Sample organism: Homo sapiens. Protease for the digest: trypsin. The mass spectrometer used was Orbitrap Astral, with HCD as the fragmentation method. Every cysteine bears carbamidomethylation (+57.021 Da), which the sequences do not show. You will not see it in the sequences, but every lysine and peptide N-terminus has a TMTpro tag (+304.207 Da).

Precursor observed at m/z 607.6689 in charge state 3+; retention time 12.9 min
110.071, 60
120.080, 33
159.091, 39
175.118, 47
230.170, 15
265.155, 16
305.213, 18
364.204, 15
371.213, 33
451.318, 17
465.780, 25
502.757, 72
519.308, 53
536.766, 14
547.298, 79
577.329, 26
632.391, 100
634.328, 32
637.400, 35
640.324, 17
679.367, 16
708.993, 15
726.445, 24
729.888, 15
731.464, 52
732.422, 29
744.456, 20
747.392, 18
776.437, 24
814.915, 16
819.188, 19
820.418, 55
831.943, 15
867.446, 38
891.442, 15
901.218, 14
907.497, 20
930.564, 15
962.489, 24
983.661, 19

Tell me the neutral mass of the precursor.
Result 1819.985 Da; calc: (m/z − 1.00728) × 3.

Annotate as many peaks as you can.
F immonium 120.08, W immonium 159.09, y1 175.12, tag ion 305.21, b2 519.31, y9-H2O²⁺ 536.77, y4 547.30, b3 632.39, y5 634.33, b4 731.46, y6 820.42, y7 891.44, b6 930.56, y8 962.49

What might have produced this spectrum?
VDIVQAAWSPFQR
P(correct): 0.99
Could also be: none found

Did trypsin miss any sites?
It has none.